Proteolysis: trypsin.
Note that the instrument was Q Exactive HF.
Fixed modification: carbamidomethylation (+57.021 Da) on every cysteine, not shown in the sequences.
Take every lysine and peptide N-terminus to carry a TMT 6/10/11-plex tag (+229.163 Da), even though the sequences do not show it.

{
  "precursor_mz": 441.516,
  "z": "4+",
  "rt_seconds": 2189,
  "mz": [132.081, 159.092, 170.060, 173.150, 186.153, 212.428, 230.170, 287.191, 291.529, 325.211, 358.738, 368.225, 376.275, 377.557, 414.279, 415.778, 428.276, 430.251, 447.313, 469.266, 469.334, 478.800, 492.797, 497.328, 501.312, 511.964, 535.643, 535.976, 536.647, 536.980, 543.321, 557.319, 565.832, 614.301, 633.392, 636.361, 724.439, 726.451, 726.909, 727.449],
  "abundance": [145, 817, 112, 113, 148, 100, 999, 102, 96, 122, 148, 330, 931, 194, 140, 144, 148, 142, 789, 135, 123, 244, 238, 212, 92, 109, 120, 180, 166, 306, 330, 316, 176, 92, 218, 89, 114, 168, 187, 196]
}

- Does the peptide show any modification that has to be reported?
  No, none.

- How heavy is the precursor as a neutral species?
  Using (m/z − 1.00728) × 4, the mass is 1762.035 Da.

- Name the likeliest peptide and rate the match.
  1. KEREEWAK | firm

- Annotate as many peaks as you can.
  376.275  y1 +K
447.313  y2 +A
633.392  y3 +W
358.738  b2 2+ +KE
291.529  b3 3+ +R
501.312  b4 2+ +E
565.832  b5 2+ +E
377.557  b5 3+
428.276  b3-NH3 2+
492.797  b4-NH3 2+
557.319  b5-NH3 2+
159.092  W immonium
230.170  tag ion